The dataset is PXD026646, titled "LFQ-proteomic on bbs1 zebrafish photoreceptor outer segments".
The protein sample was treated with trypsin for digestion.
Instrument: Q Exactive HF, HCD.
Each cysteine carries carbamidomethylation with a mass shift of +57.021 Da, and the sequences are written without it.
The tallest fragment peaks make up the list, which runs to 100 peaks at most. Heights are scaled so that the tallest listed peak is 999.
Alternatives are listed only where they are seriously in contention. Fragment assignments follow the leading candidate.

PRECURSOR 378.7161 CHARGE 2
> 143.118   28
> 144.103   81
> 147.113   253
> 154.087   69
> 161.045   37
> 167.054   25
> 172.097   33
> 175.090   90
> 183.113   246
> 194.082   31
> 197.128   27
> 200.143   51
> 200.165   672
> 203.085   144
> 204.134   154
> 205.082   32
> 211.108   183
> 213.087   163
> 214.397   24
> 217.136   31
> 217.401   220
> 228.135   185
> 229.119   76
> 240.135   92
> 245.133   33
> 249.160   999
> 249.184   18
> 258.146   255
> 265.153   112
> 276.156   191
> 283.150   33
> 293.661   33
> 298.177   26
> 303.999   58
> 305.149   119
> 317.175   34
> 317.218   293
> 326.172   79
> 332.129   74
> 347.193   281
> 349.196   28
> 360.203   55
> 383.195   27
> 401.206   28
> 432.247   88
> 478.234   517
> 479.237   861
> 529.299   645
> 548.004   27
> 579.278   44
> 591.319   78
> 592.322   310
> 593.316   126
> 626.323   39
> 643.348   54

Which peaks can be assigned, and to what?
y1 = 147.113; y2 = 204.134; y3 = 317.218; y4 = 432.247; y5 = 529.299; y5++ = 265.153; y6 = 643.348; b2 = 228.135; b2-NH3 = 211.108; a2 = 200.143; internal-PDI = 326.172; internal-PDIG = 383.195

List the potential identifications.
1) LNPDIGK, very strong, 99%

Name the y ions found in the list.
y1, y2, y3, y4, y5 and y6.